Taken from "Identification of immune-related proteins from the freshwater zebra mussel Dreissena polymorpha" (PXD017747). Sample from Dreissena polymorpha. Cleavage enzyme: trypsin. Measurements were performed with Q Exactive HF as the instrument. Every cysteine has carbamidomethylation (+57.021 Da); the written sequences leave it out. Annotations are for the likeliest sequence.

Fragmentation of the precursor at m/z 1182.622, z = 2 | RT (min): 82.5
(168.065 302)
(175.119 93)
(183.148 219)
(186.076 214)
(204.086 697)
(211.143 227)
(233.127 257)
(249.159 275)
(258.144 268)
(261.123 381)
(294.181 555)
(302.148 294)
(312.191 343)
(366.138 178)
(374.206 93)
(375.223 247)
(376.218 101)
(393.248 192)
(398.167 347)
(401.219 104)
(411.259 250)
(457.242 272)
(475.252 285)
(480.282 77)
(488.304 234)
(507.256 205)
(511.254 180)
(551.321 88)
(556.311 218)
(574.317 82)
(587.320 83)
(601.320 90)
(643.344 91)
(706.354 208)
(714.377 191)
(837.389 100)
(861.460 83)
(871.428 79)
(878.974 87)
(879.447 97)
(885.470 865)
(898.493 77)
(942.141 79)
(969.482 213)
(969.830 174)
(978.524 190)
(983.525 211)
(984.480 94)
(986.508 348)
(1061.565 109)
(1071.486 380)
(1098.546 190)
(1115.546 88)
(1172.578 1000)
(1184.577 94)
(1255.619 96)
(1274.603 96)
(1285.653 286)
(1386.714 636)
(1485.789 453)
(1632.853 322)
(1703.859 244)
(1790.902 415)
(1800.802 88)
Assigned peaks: 1285.653 = y12+, 643.344 = y12++, 1386.714 = y13+, 1485.789 = y14+, 1632.853 = y15+, 1703.859 = y16+, 1790.902 = y17+, 261.123 = b2+, 374.206 = b3+, 475.252 = b4+, 574.317 = b5+, 879.447 = b8+, 978.524 = b9+, 457.242 = b4-H2O+, 556.311 = b5-H2O+, 714.377 = b7-H2O+, 861.460 = b8-H2O+, 1061.565 = b10-H2O+, 233.127 = a2+, 258.144 = internal VSA, 294.181 = internal PIT-H2O, 312.191 = internal PIT, 398.167 = internal PNAD, 411.259 = internal PITV
Top hit: YPITVSAFVTVGDSPNADIVK[+43.0058]K [35%]; else none of these [65%]